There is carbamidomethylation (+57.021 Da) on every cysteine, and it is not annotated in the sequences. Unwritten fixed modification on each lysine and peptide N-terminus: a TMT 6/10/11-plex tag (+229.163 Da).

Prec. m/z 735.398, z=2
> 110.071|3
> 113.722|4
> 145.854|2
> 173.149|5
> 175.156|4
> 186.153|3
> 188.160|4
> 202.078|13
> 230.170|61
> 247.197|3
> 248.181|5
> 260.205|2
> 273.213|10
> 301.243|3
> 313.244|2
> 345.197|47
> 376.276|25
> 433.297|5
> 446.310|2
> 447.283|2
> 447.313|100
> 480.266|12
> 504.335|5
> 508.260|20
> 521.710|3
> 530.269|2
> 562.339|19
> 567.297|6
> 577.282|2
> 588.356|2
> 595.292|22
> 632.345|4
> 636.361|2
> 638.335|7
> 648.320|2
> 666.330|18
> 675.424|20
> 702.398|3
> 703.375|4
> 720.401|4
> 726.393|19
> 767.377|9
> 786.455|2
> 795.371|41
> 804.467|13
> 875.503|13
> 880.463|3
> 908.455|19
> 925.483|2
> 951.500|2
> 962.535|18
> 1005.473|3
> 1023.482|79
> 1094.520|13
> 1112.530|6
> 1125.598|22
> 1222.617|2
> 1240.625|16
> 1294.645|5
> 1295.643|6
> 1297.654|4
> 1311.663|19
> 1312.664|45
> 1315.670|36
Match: DYSAELDAK, 99%
Monoisotopic mass: 1468.7815 Da
Intensity explained: 72%
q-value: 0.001
Observed mass: 1468.781 Da
Residues the ladder does not order: none
Fragment ions:
m/z 447.31: y(2)
m/z 1023.48: b(7)
m/z 230.17: whole tag
m/z 345.20: b(1)
m/z 795.37: b(5)
m/z 376.28: y(1)
m/z 1125.60: y(8)
m/z 595.29: b(3)
m/z 508.26: b(2)
m/z 675.42: y(4)
m/z 908.46: b(6)
m/z 726.39: precursor-H2O++
m/z 562.34: y(3)
m/z 962.54: y(7)
m/z 666.33: b(4)
m/z 875.50: y(6)
m/z 1094.52: b(8)
m/z 804.47: y(5)
m/z 480.27: a(2)
m/z 767.38: a(5)
m/z 638.34: a(4)
m/z 567.30: a(3)
m/z 880.46: a(6)
m/z 1005.47: b(7)-H2O
m/z 786.46: y(5)-H2O
m/z 648.32: b(4)-H2O
m/z 577.28: b(3)-H2O

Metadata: The biological source of the sample is Chryseobacterium sp. P567. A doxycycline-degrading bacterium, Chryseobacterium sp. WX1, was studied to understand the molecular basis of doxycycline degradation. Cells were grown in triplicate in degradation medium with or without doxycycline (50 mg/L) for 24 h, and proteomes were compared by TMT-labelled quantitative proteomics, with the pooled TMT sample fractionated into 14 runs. Conditions of this sample: strain: WX1; material: cells; time: 24 h; medium: doxycycline degradation medium. Peptides were produced with trypsin as the protease. Measured on Orbitrap Exploris 480 (HCD).